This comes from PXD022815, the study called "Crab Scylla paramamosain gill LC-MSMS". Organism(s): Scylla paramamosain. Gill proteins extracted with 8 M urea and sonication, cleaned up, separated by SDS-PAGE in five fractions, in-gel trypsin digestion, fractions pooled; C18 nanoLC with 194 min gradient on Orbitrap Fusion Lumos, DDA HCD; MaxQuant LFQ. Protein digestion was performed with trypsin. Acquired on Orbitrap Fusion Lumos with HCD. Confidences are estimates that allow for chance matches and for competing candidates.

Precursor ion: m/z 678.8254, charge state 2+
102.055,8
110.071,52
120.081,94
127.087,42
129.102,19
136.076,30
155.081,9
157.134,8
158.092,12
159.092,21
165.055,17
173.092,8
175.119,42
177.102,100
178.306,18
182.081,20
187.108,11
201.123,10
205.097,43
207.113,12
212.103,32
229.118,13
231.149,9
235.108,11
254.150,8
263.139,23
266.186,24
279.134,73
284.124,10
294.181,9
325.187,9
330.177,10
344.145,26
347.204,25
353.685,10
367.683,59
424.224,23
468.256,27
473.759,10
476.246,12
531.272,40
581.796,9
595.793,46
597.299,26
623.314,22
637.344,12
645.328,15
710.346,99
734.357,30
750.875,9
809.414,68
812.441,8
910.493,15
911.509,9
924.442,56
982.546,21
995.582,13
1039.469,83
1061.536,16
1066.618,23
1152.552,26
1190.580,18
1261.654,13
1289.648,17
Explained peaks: 175.119 is y(1) +R; 347.204 is y(3) +TA; 476.246 is y(4) +E; 623.314 is y(5) +F; 710.346 is y(6) +S; 809.414 is y(7) +V; 924.442 is y(8) +D; 1039.469 is y(9) +D; 1152.552 is y(10) +L; 205.097 is b(2) +GF; 158.092 is y(1)-NH3; 330.177 is y(3)-NH3; 177.102 is a(2); 155.081 is internal-TA-H2O; 173.092 is internal-TA; 187.108 is internal-VS; 201.123 is internal-LD-CO; 207.113 is internal-SF-CO; 229.118 is internal-LD; 235.108 is internal-SF; 344.145 is internal-LDD; 102.055 is imm(E); 120.081 is imm(F)
Likeliest peptide: GFLDDVSFETAR
Reliability: 0.99
Modified residues: none
Calculated mass: 1355.6357 Da
Mass error: +0.4 ppm
Explained intensity: 47%
Cleavages seen: 9 of 11
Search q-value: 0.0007
Measured neutral mass: 1355.636 Da
Residues whose order the peaks leave open: G1-F2, T10-A11